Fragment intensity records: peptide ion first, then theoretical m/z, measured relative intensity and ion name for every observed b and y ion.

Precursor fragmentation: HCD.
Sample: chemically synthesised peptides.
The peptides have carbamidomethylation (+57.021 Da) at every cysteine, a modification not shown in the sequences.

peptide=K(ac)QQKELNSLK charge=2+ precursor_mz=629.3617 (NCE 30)
• {"mz": 147.113, "i": 999} = y1
• {"mz": 260.197, "i": 440} = y2
• {"mz": 299.171, "i": 669} = b2
• {"mz": 347.229, "i": 210} = y3
• {"mz": 427.230, "i": 519} = b3
• {"mz": 461.272, "i": 150} = y4
• {"mz": 499.767, "i": 529} = b8^2
• {"mz": 574.356, "i": 140} = y5
• {"mz": 703.398, "i": 200} = y6
• {"mz": 797.452, "i": 190} = b6
• {"mz": 831.493, "i": 220} = y7
• {"mz": 911.495, "i": 130} = b7
• {"mz": 959.552, "i": 559} = y8
• {"mz": 1111.611, "i": 190} = b9

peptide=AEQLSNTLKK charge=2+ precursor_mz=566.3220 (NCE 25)
• {"mz": 147.113, "i": 190} = y1
• {"mz": 201.087, "i": 460} = b2
• {"mz": 275.208, "i": 120} = y2
• {"mz": 329.146, "i": 539} = b3
• {"mz": 388.292, "i": 30} = y3
• {"mz": 442.230, "i": 110} = b4
• {"mz": 466.282, "i": 999} = y8^2
• {"mz": 489.340, "i": 40} = y4
• {"mz": 529.262, "i": 30} = b5
• {"mz": 530.803, "i": 270} = y9^2
• {"mz": 603.382, "i": 110} = y5
• {"mz": 690.414, "i": 509} = y6
• {"mz": 744.352, "i": 30} = b7
• {"mz": 803.499, "i": 390} = y7
• {"mz": 857.436, "i": 50} = b8
• {"mz": 931.557, "i": 300} = y8
• {"mz": 985.531, "i": 20} = b9

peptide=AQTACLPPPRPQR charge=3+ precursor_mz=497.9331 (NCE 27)
• {"mz": 175.119, "i": 50} = y1
• {"mz": 200.103, "i": 200} = b2
• {"mz": 301.151, "i": 40} = b3
• {"mz": 372.188, "i": 20} = b4
• {"mz": 375.722, "i": 30} = y6^2
• {"mz": 424.248, "i": 260} = y7^2
• {"mz": 480.791, "i": 100} = y8^2
• {"mz": 560.806, "i": 250} = y9^2
• {"mz": 595.311, "i": 10} = b11^2
• {"mz": 596.324, "i": 320} = y10^2
• {"mz": 646.848, "i": 999} = y11^2

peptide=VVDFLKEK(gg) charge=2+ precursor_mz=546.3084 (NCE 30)
• {"mz": 199.144, "i": 280} = b2
• {"mz": 261.156, "i": 260} = y1
• {"mz": 314.171, "i": 190} = b3
• {"mz": 390.198, "i": 60} = y2
• {"mz": 518.293, "i": 380} = y3
• {"mz": 631.377, "i": 270} = y4
• {"mz": 702.419, "i": 60} = b6
• {"mz": 778.446, "i": 340} = y5
• {"mz": 831.461, "i": 130} = b7
• {"mz": 893.473, "i": 999} = y6
• {"mz": 992.541, "i": 110} = y7